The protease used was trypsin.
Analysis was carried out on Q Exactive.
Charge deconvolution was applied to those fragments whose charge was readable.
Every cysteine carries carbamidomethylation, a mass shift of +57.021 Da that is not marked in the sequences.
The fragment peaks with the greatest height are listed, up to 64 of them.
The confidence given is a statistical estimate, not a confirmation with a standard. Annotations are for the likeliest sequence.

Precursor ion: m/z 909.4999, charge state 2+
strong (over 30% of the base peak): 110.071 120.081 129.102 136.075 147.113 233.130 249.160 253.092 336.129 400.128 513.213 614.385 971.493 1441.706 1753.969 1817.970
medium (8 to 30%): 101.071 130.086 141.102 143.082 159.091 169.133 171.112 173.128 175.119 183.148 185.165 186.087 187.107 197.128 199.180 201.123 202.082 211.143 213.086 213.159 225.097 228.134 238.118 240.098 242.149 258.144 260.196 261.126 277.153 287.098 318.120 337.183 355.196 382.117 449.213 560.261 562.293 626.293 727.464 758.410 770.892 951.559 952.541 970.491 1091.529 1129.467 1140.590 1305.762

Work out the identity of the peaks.
101.071 imm. Q
110.071 imm. H
129.102 y1-H2O
130.086 y1-NH3
147.113 y1
225.097 a2
253.092 b2
258.144 int(ASV)
260.196 y2
336.129 b3-CH4SO
355.196 int(PASV)
382.117 b3-H2O
400.128 b3
449.213 b4-CH4SO
513.213 b4
562.293 b5-CH4SO
614.385 y6
626.293 b5
727.464 y7
770.892 b14-H2O^2+
951.559 y9
1091.529 b9

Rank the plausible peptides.
1. DHM(+15.99)LLQLSHLPASVLK | near certain, 99%

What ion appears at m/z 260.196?
Peak m/z 260.196 -> y2: the last 2 residues (LK), charge 1+.

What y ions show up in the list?
y1, y2, y6, y7 and y9.